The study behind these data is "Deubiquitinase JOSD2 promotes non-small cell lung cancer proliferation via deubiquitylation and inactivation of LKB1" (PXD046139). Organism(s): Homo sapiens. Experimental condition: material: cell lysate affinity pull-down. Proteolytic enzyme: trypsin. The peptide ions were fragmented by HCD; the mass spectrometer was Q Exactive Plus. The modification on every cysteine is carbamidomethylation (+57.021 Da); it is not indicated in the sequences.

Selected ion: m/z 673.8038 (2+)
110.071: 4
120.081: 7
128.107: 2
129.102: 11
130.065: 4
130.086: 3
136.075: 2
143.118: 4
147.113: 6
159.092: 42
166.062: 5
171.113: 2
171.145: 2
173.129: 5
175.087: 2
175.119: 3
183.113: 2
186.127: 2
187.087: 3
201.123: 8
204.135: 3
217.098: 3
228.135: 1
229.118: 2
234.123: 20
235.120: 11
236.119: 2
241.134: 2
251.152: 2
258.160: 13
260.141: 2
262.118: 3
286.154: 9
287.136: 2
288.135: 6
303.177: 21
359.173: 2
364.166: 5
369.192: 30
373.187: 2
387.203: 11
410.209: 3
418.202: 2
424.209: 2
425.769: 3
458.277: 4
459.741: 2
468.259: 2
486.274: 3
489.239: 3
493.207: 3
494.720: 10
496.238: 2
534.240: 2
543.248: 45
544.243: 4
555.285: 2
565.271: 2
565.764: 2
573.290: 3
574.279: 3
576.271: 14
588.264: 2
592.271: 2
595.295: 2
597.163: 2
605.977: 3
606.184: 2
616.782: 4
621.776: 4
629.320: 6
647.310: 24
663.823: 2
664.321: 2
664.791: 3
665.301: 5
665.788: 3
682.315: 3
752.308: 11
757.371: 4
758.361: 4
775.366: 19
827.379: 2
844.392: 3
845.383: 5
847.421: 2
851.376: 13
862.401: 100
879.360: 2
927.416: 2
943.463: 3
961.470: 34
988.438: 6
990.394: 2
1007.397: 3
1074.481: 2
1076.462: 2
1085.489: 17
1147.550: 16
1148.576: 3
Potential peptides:
- NFPHVCVECGK, probability 99%
PTMs: only the fixed ones | Error: +1.7 ppm | Matched intensity: 27% | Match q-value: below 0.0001 | Source protein: Zinc finger protein 711 (ZNF711, Q9Y462) | Precursor neutral mass: 1345.593 Da | Residues the ladder does not order: none
Ions assigned:
m/z 147.113: y1 +K
m/z 204.135: y2 +G
m/z 364.166: y3 +C
m/z 493.207: y4 +E
m/z 592.271: y5 +V
m/z 752.308: y6 +C
m/z 851.376: y7 +V
m/z 988.438: y8 +H
m/z 494.720: y8++
m/z 1085.489: y9 +P
m/z 543.248: y9++
m/z 616.782: y10++ +F
m/z 262.118: b2 +NF
m/z 359.173: b3 +P
m/z 496.238: b4 +H
m/z 595.295: b5 +V
m/z 129.102: y1-H2O
m/z 130.086: y1-NH3
m/z 534.240: y9-H2O++
m/z 234.123: a2
m/z 664.791: precursor-H2O++
m/z 665.301: precursor-NH3++
m/z 110.071: imm H
m/z 120.081: imm F